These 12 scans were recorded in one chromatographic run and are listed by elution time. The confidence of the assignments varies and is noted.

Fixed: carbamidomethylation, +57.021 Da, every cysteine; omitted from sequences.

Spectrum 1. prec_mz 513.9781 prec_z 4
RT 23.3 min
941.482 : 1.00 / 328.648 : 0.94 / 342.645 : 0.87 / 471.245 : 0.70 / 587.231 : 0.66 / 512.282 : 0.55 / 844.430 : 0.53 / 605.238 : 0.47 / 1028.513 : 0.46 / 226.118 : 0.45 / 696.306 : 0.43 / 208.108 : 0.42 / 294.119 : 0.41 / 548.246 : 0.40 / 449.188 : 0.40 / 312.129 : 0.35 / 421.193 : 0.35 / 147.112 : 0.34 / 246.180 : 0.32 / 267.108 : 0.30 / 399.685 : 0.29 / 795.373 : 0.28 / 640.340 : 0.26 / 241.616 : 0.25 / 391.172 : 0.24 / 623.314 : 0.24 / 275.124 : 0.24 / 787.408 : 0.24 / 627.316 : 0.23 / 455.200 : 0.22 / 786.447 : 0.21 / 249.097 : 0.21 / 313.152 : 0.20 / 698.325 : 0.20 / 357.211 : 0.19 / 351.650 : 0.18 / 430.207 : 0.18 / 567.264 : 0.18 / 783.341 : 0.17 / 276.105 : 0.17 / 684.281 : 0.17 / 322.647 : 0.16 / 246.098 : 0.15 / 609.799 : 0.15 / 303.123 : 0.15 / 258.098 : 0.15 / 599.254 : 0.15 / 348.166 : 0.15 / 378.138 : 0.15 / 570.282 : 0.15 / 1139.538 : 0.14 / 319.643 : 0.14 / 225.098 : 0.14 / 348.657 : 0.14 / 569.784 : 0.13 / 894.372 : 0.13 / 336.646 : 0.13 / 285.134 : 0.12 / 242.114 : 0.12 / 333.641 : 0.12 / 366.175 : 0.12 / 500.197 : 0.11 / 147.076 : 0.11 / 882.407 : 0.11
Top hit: unassigned

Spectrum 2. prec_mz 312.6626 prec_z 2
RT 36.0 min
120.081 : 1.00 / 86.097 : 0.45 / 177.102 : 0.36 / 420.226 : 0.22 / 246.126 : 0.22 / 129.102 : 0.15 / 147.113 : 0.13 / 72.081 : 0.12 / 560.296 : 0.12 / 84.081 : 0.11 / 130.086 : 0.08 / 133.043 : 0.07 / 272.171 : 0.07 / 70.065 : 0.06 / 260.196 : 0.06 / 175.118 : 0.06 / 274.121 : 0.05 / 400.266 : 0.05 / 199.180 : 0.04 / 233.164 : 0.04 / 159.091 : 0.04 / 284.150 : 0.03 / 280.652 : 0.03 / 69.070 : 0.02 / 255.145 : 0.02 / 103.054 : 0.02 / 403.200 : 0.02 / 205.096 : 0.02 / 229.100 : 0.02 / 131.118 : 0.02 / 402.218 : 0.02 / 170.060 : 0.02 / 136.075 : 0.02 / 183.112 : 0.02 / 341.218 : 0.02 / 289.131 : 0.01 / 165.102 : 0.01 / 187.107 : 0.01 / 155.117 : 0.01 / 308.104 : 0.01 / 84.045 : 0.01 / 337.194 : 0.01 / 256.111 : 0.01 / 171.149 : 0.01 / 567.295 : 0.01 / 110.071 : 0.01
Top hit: unidentified

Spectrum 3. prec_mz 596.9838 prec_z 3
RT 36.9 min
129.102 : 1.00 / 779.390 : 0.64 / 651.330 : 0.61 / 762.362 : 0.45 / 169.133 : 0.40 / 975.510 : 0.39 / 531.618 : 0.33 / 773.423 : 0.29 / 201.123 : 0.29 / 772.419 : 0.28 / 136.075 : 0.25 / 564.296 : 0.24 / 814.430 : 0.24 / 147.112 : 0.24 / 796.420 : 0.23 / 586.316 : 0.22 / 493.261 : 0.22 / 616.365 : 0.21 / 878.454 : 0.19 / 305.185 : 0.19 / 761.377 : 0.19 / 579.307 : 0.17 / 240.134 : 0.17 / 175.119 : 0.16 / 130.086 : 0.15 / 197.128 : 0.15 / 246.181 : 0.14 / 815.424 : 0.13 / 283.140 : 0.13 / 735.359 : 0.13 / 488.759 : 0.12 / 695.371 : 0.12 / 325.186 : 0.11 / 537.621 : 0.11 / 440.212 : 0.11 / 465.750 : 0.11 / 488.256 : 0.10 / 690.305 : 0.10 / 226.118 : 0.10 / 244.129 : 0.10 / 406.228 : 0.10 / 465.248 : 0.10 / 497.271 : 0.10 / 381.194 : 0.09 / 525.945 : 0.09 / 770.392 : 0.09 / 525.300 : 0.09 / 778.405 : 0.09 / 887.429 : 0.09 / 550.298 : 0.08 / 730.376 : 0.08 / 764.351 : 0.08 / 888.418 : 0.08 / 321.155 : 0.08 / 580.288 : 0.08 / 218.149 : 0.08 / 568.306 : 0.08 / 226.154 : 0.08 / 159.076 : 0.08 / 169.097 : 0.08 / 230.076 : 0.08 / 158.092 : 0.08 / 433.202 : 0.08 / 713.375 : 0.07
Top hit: unidentified

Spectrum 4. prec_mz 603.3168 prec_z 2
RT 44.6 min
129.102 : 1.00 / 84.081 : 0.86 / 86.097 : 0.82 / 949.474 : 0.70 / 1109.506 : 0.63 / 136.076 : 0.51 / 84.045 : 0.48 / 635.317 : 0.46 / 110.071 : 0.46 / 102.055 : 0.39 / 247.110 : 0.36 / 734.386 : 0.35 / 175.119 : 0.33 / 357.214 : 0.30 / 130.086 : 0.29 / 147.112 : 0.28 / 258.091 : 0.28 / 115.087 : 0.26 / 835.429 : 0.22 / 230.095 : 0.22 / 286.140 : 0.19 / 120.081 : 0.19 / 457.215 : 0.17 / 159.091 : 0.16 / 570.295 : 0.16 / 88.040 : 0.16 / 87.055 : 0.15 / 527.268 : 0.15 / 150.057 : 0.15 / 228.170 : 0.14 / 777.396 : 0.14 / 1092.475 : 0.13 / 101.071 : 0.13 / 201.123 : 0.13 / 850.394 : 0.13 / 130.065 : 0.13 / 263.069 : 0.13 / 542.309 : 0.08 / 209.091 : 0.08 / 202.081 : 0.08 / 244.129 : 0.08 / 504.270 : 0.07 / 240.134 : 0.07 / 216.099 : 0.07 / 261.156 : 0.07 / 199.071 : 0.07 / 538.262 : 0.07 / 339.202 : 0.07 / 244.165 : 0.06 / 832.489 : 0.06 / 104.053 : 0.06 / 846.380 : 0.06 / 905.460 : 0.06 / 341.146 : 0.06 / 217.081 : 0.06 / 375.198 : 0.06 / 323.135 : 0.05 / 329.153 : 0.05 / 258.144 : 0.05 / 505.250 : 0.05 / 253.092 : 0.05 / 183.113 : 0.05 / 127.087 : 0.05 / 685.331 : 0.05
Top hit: none found

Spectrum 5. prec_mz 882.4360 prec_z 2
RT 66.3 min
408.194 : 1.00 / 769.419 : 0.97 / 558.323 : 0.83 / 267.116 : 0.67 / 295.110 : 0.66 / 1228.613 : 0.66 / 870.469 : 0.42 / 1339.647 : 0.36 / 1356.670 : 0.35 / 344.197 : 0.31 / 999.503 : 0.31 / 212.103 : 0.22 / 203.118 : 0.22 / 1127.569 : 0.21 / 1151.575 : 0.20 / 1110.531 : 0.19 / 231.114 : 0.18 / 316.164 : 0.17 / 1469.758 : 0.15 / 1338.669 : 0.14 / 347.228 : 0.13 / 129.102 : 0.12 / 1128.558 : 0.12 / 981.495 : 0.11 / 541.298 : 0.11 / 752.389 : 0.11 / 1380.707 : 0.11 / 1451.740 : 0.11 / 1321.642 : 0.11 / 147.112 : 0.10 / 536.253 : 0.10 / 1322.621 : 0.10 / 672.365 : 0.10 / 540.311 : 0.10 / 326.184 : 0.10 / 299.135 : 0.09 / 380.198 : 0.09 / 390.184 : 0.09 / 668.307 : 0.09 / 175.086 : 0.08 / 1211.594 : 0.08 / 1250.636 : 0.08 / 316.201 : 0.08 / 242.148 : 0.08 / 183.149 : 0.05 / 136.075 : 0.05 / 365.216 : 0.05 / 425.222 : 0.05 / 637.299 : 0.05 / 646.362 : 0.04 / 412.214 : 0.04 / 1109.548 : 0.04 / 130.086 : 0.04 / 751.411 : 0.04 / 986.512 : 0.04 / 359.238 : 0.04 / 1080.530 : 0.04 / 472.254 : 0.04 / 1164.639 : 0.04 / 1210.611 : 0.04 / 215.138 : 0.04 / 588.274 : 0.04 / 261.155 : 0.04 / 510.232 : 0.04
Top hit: not identified

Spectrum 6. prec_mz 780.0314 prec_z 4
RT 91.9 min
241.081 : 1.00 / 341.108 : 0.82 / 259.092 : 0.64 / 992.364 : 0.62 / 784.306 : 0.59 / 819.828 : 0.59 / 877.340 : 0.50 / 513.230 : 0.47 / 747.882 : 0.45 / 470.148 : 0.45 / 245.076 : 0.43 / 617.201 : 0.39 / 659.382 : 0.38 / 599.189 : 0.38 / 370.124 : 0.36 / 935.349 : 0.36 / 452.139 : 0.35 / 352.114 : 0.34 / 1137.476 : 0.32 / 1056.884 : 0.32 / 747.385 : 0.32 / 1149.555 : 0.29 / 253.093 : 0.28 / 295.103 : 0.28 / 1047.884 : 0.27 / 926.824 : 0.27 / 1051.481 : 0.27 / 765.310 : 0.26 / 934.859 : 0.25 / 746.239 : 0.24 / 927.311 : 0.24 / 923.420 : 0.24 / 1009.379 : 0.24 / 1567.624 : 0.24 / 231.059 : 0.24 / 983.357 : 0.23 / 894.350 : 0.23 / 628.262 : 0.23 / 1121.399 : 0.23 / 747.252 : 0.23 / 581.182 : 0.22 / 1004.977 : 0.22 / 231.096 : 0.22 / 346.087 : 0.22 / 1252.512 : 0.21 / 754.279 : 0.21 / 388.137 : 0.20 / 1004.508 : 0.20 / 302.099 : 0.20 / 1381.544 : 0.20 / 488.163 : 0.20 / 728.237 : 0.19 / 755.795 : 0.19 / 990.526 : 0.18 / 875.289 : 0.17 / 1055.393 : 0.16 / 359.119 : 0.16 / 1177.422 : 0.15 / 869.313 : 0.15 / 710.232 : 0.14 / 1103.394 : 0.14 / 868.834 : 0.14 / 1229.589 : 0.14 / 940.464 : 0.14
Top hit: no peptide assigned

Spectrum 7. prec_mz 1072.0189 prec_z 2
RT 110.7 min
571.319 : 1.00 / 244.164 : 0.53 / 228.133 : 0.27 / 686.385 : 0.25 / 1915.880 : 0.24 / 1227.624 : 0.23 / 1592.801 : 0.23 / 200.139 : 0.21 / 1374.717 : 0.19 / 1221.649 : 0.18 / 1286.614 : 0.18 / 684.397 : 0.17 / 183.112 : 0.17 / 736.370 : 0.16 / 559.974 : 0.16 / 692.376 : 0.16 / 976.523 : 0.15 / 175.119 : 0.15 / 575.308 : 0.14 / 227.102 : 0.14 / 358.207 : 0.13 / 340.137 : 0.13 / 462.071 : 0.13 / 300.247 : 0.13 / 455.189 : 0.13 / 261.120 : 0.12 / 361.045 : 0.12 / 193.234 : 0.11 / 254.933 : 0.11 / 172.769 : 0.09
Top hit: unidentified

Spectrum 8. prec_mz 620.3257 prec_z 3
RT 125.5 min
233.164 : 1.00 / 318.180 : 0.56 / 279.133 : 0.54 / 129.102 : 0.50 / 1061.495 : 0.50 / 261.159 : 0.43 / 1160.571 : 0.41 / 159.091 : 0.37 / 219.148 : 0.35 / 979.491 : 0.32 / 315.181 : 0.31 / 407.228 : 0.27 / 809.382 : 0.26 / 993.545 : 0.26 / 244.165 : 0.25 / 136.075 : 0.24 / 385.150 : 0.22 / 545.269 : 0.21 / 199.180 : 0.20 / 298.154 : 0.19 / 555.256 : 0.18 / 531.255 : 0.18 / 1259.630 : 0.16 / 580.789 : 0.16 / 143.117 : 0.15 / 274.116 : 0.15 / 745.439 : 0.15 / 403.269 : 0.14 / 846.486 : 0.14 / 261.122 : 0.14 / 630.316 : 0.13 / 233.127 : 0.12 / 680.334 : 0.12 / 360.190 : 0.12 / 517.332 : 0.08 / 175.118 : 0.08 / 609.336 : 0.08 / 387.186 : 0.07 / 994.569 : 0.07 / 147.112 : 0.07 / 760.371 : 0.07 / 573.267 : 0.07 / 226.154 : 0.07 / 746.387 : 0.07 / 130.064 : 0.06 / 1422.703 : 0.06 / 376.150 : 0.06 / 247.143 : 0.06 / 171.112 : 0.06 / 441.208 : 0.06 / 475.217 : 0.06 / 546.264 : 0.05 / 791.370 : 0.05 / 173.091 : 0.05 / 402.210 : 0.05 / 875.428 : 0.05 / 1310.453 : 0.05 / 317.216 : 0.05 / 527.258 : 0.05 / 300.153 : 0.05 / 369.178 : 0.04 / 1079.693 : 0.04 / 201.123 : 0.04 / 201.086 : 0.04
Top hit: unknown
Part of the spectrum fits: ILDPYVVGEEHYTVAR, charge 3, m/z 620.99; its peaks: y1 175.118, y5 609.336, y9 1061.495, y10 1160.571, y11 1259.630, y12 1422.703

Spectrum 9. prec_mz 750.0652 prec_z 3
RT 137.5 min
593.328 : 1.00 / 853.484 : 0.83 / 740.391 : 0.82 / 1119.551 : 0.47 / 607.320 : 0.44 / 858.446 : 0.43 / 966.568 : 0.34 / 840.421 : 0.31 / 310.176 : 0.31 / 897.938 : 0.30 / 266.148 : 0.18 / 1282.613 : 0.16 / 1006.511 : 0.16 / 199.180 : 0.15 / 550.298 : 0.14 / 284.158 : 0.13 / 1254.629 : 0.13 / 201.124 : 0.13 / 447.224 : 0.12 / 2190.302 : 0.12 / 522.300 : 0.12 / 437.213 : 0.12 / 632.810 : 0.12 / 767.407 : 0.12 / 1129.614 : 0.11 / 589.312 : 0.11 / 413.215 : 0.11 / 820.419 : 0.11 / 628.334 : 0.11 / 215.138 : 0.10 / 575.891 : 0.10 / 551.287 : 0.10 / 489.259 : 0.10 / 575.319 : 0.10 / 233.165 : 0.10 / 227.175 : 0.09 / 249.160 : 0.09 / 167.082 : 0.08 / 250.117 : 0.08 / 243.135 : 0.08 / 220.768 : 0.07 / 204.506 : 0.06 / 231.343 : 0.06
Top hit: unassigned

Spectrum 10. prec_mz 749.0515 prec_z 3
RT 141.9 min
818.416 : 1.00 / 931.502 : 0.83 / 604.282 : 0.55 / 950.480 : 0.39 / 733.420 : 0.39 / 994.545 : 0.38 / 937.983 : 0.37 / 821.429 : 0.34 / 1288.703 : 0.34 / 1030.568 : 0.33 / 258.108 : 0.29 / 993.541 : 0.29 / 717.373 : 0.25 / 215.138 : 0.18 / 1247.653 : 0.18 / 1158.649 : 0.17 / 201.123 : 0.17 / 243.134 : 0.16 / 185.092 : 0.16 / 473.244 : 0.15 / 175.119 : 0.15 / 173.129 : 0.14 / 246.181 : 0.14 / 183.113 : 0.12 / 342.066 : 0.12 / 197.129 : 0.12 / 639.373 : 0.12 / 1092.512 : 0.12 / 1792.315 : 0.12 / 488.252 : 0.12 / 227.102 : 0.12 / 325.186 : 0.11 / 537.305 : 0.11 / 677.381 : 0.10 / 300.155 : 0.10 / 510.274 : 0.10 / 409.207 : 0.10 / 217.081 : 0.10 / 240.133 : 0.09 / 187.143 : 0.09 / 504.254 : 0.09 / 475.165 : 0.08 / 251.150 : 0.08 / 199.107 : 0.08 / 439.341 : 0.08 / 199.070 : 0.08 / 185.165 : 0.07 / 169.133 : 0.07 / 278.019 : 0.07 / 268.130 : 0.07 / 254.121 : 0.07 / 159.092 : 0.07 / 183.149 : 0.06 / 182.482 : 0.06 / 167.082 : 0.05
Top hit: not identified

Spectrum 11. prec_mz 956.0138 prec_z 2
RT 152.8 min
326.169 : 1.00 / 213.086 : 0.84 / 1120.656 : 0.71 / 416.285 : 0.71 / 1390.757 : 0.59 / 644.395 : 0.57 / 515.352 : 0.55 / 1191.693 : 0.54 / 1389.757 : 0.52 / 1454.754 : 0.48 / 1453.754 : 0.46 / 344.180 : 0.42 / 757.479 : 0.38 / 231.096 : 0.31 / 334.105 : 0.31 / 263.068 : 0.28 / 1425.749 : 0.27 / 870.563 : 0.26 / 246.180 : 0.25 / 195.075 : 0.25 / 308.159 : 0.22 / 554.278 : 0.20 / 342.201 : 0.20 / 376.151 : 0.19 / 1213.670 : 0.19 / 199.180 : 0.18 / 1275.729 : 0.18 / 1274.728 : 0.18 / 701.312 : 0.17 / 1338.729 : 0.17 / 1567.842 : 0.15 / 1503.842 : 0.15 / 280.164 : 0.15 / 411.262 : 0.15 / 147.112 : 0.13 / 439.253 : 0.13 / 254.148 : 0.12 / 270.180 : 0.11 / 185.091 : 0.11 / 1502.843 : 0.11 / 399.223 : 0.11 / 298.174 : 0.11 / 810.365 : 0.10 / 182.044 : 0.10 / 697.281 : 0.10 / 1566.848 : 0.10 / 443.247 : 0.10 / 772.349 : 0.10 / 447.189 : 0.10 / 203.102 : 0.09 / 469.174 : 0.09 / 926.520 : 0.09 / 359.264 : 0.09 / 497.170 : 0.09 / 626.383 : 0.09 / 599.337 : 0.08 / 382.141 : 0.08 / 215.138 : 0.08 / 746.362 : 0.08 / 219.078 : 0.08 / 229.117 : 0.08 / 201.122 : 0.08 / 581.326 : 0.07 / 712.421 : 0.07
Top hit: unknown

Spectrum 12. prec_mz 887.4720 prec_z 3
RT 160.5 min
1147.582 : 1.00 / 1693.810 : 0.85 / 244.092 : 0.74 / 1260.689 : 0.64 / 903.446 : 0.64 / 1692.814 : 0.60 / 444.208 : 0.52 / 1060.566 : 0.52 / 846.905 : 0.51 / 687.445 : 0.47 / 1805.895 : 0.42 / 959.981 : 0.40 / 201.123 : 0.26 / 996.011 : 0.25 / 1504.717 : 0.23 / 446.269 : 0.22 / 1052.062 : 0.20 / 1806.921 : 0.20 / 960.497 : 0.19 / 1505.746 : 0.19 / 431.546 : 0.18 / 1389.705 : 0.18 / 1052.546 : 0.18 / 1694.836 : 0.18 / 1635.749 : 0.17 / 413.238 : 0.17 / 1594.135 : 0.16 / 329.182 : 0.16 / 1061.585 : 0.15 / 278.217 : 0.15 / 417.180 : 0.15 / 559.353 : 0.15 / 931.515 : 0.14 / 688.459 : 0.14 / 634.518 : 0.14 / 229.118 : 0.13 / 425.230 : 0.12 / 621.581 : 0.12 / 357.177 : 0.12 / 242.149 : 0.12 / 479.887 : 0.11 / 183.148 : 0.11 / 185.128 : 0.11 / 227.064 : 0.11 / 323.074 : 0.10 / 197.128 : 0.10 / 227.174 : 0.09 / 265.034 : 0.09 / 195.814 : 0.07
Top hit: unknown

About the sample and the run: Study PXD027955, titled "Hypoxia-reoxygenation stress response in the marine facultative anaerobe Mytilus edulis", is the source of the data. Sample origin: Mytilus edulis. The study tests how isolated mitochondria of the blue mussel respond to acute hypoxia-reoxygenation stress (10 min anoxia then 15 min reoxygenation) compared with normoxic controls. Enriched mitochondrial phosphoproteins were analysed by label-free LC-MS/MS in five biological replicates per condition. Recorded for this sample: material: digestive gland mitochondria; extract: phosphoprotein enrichment; treatment: hypoxia-reoxygenation (10 min anoxia, 15 min reoxygenation). The peptides come from proteins digested with trypsin. Analysis was carried out on Q Exactive.